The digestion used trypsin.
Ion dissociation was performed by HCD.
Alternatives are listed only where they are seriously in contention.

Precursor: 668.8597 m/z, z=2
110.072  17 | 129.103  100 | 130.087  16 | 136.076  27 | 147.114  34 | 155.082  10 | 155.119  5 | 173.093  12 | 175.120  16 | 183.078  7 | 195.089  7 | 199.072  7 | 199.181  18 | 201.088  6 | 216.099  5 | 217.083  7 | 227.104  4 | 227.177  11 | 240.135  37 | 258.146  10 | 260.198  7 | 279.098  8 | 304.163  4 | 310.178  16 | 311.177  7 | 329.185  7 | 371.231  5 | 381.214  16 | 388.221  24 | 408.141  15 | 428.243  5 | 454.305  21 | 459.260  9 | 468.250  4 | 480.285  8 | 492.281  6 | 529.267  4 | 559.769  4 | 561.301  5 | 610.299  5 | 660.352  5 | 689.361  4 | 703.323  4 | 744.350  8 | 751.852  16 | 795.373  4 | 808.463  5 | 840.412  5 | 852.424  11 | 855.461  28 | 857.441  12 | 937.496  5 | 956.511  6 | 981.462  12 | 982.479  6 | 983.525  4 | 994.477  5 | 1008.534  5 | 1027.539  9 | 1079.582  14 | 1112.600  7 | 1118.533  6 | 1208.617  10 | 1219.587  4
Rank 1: KEAAENTLVAYK
Chance of being right: 0.99
Also possible: none close
Mods: none
Chemical formula: C59H97N15O20
Calculated monoisotopic mass: 1335.7034 Da
Bonds covered: 10 of 11
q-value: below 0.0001
Observed mass: 1335.705 Da
Peak annotations:
| m/z | ion |
|---|---|
| 129.103 | y1-H2O |
| 130.087 | y1-NH3 |
| 136.076 | Imm-Y |
| 147.114 | y1 |
| 240.135 | b2-H2O |
| 258.146 | b2 |
| 310.178 | y2 |
| 311.177 | b3-H2O |
| 329.185 | b3 |
| 381.214 | y3 |
| 480.285 | y4 |
| 529.267 | b5 |
| 660.352 | precursor-NH3++ |
| 744.350 | b7 |
| 808.463 | y7 |
| 840.412 | b8-NH3 |
| 857.441 | b8 |
| 937.496 | y8 |
| 956.511 | b9 |
| 1008.534 | y9 |
| 1027.539 | b10 |
| 1079.582 | y10 |
| 1208.617 | y11 |